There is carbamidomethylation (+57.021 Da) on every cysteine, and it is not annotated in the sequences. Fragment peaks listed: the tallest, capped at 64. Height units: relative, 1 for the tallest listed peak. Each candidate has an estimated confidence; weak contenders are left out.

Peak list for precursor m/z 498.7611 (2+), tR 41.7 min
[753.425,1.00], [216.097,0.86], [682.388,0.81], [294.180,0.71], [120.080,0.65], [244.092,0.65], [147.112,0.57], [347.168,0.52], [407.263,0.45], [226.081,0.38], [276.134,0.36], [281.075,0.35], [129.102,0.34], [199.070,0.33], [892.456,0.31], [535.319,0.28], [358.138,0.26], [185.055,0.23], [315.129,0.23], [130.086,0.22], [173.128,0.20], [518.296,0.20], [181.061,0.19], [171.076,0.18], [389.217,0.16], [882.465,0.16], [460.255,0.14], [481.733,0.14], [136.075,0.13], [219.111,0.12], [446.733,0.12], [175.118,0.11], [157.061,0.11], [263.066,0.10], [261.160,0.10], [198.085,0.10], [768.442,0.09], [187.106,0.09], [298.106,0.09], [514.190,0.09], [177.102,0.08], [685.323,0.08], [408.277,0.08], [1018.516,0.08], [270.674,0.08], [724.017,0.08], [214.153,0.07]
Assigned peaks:
ion	m/z
y1 +K	147.112
y2 +F	294.180
y3 +I	407.263
y4 +Q	535.319
y5 +F	682.388
y6 +A	753.425
y7 +E	882.465
b2 +NE	244.092
b3 +A	315.129
y1-H2O	129.102
y1-NH3	130.086
y4-NH3	518.296
b2-H2O	226.081
b3-NH3	298.106
b6-H2O	685.323
a2	216.097
AF internal	219.111
IF internal	261.160
FQ internal	276.134
AFQ internal	347.168
FQI internal	389.217
AFQI internal	460.255
F immonium	120.080
Candidate sequences:
  NEAFQIFK (0.99)
Monoisotopic mass: 995.5076 Da; Error: +0.0 ppm; Explained intensity: 72%; Bond coverage: 7 of 7; Protein: 5' exonuclease Apollo (mrt-1, Q8T3E0); Species: Caenorhabditis elegans; Measured neutral mass: 995.508 Da; Order not shown by the fragments: none

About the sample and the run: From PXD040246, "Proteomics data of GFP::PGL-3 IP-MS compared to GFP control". The origin of the sample is Caenorhabditis elegans. The sample: material: embryos; treatment: heat stress (26 °C); extract: GFP-Trap immunoprecipitation. The peptides result from digestion with trypsin. Acquired on Orbitrap Exploris 480 with HCD.